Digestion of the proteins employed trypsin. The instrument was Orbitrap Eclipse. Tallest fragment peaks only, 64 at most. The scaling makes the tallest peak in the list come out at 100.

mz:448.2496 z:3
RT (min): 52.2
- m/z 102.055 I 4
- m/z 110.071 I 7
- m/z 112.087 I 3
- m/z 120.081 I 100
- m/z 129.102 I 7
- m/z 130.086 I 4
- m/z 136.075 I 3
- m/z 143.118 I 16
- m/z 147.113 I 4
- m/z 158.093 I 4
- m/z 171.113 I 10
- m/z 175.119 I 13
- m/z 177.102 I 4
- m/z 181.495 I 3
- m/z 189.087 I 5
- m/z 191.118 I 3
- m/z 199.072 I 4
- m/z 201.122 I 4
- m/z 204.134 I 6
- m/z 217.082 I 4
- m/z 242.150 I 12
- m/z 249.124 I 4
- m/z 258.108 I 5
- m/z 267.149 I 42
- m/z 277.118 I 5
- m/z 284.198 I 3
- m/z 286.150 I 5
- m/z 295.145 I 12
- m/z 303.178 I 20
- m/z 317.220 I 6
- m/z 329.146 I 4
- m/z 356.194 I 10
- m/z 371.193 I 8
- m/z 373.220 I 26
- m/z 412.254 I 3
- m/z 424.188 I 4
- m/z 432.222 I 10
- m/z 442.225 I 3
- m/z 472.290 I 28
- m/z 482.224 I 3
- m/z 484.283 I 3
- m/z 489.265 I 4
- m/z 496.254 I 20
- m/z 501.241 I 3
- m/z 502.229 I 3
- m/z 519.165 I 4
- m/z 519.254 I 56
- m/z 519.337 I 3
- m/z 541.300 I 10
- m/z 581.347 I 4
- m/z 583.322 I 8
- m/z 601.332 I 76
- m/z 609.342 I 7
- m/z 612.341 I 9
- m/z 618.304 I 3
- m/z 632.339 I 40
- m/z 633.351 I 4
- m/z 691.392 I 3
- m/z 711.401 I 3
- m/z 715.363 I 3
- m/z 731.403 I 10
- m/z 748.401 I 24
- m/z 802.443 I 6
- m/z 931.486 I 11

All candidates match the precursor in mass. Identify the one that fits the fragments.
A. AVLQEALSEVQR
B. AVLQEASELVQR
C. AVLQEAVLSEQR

Option C. b and y ions matched to peaks: 10 for A, 10 for B and 14 for C.

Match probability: 0.99
Peak identities:
175.119	y1
303.178	y2
432.222	y3
519.254	y4
632.339	y5
731.403	y6
802.443	y7
931.486	y8
171.113	b2
284.198	b3
412.254	b4
541.300	b5
612.341	b6
711.401	b7
158.093	y1-NH3
286.150	y2-NH3
501.241	y4-H2O
502.229	y4-NH3
143.118	a2
329.146	QEA internal
371.193	LQE internal
102.055	imm(E)
112.087	imm(R-NH3)
Another precursor seems to contribute: FFEVPTR/2 at m/z 448.24, with b2 295.145, y3 373.220, b3 424.188, y4 472.290, y5 601.332, y6 748.401